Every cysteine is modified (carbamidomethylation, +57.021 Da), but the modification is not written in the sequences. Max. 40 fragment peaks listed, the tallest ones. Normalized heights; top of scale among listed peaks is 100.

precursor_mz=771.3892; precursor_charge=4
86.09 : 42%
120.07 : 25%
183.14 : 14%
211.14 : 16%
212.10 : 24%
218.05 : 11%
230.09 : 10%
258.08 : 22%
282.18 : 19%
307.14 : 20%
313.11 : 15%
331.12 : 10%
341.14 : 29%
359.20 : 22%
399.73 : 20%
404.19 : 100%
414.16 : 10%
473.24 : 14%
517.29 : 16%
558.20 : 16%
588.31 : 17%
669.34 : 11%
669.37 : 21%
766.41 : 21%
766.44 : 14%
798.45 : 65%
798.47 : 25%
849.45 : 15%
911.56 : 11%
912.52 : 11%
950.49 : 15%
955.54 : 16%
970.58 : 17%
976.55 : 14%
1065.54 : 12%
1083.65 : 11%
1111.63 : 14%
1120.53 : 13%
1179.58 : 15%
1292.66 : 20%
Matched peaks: 218.05 is b2 | 282.18 is internal-PLA | 307.14 is y2 | 399.73 is y7++ | 404.19 is y3 | 517.29 is y4 | 558.20 is b5 | 588.31 is y5 | 798.45 is y7 | 955.54 is y17++ | 1111.63 is y10
Interpretation: GCPNEPNFGSLSALVYQHSIIPLALPCK (confidence 0.90)
Molecular formula: C138H216N36O40S2; Calculated monoisotopic mass: 3081.5416 Da; Matched intensity: 39%; Bonds covered: 9 of 27; From protein: Tensin-1 (TNS1, Q9HBL0); Location: 1644-1671; Protein's organism: Homo sapiens; Observed mass: 3081.528 Da; Order not fixed by the main ion series: G1-C2, P3-E5, P6-L11, S12-H18, S19-I21, P22-L23, C27-K28

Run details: Organism: Homo sapiens. The digesting enzyme was trypsin. Instrument | TripleTOF 5600.